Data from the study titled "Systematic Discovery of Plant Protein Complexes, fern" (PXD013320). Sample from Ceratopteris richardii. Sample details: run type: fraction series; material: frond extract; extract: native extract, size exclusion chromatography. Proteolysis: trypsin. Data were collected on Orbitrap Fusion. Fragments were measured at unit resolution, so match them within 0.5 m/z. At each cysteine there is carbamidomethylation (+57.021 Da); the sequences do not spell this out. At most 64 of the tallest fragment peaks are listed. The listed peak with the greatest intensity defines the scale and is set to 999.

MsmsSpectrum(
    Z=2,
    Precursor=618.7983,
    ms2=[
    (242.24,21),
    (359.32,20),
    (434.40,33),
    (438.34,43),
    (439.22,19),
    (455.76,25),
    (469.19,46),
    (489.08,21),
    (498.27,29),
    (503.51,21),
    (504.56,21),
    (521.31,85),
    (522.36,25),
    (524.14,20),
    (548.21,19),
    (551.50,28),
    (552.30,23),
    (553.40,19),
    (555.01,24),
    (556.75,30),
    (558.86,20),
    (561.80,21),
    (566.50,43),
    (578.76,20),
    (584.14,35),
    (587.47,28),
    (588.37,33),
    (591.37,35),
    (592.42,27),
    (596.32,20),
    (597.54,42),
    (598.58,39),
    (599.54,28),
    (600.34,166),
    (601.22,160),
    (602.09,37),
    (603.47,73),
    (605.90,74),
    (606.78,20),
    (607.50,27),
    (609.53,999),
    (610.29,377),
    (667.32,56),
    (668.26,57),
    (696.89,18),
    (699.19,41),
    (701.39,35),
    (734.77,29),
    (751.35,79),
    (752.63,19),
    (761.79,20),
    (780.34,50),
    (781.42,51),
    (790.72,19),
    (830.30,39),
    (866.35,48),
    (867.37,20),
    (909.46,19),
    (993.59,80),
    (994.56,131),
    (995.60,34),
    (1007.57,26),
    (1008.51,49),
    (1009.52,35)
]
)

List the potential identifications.
QGNADMVSSLSK (very high)

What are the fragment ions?
609.53 prec-18^2, 600.34 b6-17, 521.31 y5, 751.35 y7, 866.35 y8, 699.19 b7-17, 522.36 y5 iso1, 867.37 y8 iso1

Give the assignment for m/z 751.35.
The ion observed at m/z 751.35 is y7. It represents the last 7 residues (MVSSLSK), charge 1+.

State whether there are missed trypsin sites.
Zero missed sites.